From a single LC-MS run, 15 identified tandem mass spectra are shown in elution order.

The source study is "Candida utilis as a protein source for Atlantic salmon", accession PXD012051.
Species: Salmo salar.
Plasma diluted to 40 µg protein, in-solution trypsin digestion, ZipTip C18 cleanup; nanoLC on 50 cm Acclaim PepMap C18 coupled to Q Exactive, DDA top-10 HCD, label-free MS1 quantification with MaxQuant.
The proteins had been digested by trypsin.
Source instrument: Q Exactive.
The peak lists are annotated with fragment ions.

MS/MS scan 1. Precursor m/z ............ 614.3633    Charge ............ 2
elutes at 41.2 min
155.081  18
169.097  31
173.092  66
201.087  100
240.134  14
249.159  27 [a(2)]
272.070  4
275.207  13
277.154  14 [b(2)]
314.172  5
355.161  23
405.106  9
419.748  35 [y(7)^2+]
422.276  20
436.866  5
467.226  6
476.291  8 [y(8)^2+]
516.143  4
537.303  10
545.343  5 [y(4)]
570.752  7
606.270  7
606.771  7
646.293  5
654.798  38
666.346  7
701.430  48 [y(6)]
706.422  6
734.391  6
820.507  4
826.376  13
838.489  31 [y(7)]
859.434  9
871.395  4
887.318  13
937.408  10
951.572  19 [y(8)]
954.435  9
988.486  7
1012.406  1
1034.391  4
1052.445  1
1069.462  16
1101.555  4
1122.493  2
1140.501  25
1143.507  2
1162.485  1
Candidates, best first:
- YIIHGVELKR - 0.90

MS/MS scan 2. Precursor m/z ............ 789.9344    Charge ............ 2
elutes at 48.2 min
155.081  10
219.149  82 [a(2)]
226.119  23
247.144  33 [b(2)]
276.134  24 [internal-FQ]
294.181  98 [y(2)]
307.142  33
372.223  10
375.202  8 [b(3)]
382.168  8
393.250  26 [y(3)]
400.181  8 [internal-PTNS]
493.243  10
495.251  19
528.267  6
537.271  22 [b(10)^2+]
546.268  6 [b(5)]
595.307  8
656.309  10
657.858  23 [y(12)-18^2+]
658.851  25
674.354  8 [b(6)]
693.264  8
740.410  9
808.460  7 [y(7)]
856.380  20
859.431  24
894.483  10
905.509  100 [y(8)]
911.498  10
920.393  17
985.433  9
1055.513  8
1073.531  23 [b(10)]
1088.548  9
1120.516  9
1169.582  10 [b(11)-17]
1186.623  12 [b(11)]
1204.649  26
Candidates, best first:
- VFQGNKPTNSIVFK - 0.99

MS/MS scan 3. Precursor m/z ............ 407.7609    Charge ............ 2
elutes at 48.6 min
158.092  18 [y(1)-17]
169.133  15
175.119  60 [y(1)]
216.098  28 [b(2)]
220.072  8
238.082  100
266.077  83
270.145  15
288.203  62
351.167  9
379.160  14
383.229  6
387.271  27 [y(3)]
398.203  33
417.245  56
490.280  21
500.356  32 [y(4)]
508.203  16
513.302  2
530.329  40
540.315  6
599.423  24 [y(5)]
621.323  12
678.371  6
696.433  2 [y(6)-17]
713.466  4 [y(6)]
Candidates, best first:
- TNVLLVR - 0.99

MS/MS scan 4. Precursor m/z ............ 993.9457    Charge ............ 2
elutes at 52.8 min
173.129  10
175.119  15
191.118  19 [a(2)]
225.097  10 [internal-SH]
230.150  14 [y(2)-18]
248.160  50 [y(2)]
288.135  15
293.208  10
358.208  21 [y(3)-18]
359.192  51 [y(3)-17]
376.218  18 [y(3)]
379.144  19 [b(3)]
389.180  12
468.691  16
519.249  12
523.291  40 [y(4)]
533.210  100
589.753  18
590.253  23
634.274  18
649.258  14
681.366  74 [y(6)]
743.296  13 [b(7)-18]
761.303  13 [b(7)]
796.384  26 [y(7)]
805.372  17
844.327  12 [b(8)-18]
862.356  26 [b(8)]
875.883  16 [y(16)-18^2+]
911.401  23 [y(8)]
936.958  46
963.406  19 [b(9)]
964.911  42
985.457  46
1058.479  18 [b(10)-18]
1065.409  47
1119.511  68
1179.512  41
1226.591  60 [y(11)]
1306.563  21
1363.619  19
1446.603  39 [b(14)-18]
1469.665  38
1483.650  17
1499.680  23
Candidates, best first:
- AFC[Carbamidomethyl]TGSHTTLDDGTFQTK - 0.99

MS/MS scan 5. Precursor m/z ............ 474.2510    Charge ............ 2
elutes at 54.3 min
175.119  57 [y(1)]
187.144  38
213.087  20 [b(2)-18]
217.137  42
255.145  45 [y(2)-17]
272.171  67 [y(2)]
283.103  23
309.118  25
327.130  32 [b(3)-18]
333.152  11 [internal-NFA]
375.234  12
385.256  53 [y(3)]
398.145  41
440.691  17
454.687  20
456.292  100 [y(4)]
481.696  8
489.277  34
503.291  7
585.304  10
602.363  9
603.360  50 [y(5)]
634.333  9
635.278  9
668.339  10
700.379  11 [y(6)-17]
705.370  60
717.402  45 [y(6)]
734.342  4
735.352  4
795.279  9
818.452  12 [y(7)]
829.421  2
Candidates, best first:
- ETNFALPR - 0.99

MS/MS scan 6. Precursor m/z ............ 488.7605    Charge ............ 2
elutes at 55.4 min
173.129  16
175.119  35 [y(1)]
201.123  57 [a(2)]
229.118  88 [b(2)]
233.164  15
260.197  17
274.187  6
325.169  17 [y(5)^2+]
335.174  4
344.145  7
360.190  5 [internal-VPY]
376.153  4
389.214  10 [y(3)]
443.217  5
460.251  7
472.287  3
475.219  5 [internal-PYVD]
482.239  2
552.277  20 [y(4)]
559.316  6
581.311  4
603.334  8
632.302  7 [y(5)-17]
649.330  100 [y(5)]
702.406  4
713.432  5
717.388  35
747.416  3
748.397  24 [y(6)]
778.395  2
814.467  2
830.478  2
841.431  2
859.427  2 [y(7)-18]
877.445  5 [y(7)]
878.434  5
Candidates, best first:
- VEVPYVDR - 0.95

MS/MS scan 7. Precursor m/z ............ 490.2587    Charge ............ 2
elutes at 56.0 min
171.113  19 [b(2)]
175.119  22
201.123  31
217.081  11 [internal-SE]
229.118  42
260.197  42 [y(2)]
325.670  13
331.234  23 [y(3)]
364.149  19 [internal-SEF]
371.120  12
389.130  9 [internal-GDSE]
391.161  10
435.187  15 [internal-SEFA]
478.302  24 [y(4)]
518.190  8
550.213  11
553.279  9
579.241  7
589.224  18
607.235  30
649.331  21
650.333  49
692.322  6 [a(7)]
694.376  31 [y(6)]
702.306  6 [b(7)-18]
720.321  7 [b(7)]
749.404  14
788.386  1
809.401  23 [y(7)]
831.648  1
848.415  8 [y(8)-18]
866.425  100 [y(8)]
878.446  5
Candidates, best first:
- IGDSEFAIK - 0.99

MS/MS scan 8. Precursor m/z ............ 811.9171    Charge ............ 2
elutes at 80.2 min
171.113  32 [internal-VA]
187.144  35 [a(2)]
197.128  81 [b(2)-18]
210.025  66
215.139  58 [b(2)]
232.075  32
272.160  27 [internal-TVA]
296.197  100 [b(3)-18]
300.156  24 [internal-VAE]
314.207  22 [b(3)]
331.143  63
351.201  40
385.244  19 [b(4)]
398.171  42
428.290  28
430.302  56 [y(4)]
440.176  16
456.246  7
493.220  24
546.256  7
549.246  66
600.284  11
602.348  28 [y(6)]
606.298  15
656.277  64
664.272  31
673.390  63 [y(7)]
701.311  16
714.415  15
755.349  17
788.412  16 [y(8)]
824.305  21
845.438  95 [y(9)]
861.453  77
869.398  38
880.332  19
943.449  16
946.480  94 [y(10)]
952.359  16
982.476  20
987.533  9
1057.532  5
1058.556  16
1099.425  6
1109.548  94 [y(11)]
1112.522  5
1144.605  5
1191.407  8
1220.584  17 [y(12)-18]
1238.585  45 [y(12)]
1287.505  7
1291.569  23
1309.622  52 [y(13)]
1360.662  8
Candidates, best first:
- LTVAEYTGDAGDALVK - 0.99

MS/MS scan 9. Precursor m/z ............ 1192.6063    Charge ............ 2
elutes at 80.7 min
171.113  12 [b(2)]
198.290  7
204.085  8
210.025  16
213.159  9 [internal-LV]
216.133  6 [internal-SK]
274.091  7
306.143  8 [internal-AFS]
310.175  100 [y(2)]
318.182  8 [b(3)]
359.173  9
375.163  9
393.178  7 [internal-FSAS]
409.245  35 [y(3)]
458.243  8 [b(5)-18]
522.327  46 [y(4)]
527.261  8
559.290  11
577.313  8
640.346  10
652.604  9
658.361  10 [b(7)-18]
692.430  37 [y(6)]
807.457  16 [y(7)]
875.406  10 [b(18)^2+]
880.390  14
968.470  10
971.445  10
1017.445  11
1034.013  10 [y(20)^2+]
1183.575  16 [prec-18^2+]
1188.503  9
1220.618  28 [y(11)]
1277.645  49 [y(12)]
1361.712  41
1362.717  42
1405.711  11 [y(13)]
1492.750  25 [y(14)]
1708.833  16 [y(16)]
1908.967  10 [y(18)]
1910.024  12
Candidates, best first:
- VAFSASLSESKGPNSDDGILVYK - 0.99

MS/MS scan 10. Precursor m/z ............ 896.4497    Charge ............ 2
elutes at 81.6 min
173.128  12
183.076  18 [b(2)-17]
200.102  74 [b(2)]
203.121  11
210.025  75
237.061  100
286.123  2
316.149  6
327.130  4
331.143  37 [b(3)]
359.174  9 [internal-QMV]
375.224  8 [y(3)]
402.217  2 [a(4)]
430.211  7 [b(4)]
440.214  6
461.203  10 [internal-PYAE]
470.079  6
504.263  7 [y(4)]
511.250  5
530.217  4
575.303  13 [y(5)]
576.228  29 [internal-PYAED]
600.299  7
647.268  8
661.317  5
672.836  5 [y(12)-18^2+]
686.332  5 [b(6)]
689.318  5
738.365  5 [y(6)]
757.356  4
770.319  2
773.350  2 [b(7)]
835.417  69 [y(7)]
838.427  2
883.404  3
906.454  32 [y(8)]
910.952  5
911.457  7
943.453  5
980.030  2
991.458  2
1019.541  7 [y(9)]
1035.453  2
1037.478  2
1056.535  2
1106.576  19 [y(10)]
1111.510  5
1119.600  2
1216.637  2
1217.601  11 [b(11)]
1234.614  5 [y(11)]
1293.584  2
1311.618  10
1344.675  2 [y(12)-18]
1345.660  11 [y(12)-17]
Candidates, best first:
- AQMVQQSLAPYAEDLK - 0.99

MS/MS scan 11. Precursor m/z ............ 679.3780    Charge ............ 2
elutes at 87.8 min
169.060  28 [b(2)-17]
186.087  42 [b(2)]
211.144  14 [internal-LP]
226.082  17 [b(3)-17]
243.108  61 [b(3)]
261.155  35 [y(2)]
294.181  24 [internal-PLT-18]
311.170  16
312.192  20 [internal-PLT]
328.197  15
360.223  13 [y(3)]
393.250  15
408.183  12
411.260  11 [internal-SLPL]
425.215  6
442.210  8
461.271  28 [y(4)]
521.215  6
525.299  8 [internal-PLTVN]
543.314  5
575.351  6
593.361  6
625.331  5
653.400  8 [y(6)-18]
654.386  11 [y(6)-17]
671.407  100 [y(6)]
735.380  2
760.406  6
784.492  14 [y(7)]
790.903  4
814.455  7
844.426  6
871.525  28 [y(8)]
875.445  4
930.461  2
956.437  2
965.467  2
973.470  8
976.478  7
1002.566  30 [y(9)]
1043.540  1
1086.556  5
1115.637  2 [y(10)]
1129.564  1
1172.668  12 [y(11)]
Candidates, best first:
- GQGLMSLPLTVNK - 0.99

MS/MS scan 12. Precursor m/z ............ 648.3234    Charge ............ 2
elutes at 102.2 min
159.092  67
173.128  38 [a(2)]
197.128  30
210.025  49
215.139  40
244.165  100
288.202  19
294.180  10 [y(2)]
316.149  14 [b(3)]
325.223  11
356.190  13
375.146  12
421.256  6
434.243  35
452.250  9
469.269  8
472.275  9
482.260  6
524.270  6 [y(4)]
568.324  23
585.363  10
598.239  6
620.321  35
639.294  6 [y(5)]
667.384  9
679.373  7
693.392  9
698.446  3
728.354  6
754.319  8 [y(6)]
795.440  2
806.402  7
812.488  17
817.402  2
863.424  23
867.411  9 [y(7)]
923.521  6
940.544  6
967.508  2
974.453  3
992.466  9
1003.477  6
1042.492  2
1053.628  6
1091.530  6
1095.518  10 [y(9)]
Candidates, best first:
- SIDLLDDTEFK - 0.90
Probable second peptide in the scan: ELLQNLILDPK [z=2] - 244.17 = y(2), 472.28 = y(4), 698.45 = y(6), 812.49 = y(7), 940.54 = y(8), 1053.63 = y(9)

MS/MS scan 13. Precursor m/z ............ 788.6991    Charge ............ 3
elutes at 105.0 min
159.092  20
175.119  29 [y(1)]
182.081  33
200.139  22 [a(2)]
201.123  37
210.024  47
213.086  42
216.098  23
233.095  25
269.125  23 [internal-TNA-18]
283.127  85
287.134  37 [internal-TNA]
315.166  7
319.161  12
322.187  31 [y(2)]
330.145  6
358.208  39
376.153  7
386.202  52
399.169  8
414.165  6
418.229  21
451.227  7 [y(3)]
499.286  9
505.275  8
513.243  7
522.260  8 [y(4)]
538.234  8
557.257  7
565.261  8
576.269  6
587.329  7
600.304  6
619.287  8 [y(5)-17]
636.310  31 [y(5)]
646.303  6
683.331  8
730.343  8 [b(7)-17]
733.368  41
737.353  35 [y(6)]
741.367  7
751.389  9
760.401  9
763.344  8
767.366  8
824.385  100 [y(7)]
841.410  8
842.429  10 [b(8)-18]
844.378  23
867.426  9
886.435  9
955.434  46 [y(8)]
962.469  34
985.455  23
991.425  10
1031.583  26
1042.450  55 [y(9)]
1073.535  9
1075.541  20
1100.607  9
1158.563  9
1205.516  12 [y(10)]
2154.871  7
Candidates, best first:
- LNGEFSVISPDYSMSTNAEFR - 0.99

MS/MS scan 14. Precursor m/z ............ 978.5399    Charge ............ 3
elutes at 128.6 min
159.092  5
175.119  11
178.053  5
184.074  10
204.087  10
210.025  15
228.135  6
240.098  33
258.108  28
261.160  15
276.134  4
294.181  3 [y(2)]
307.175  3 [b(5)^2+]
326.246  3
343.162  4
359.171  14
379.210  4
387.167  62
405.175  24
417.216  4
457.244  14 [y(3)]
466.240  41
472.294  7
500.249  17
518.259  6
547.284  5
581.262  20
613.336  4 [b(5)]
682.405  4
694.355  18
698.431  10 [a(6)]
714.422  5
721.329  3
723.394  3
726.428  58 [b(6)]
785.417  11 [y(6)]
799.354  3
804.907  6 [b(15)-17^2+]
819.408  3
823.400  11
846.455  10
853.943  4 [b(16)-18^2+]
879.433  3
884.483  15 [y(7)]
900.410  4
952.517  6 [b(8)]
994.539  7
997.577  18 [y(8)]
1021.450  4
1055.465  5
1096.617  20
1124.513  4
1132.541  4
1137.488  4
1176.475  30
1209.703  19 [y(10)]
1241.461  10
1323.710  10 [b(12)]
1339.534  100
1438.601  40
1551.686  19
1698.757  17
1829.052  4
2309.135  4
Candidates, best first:
- RIQNTLPEGSLNSNTVLVLVNTIYFK - 0.90

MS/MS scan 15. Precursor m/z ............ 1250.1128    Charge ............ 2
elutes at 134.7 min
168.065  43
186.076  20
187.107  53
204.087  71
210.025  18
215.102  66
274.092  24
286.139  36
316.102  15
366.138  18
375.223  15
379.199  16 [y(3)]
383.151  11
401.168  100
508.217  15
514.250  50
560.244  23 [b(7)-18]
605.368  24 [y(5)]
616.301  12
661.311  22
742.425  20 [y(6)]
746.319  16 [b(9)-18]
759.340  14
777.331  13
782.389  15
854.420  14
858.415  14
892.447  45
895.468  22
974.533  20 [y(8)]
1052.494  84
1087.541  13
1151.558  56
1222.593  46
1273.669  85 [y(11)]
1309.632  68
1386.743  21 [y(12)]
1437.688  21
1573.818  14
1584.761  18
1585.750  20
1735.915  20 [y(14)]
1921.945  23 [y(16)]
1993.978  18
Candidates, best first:
- SGFGSAAGEYWLGLETMHLLTMK - 0.90